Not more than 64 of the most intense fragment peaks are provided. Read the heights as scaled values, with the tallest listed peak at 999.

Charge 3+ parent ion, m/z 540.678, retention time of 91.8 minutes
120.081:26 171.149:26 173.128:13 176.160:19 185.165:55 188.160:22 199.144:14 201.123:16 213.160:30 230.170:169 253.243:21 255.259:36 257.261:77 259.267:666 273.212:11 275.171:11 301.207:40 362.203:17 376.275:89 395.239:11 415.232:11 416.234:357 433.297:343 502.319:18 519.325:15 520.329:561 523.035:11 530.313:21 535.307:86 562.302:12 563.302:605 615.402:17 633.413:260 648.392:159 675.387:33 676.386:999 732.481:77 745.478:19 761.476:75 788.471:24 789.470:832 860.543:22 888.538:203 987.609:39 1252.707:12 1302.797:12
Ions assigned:
y1: 376.275
y2: 433.297
y3: 520.329
y4: 633.413
y5: 732.481
b1: 301.207
b2: 416.234
b3: 563.302
b4: 676.386
b5: 789.470
b6: 888.538
b7: 987.609
y3-H2O: 502.319
y4-H2O: 615.402
y10-NH3: 1302.797
a1: 273.212
a3: 535.307
a4: 648.392
a5: 761.476
a6: 860.543
int(VV-CO): 171.149
int(LS-CO): 173.128
int(LV-CO): 185.165
int(VV): 199.144
int(LS): 201.123
int(LV): 213.160
F immonium: 120.081
whole tag: 230.170
Best match: (+229.16)-ADFILVVLSGK(+229.16) - 99%
Elemental formula: C71[13C]8H132N14[15N]2O19; Residues whose order the peaks leave open: none

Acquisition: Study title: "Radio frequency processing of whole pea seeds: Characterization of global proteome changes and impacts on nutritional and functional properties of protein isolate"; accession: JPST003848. Species of origin: Lathyrus oleraceus subsp. oleraceus. Proteins were cut into peptides with trypsin. The instrument used was Q Exactive.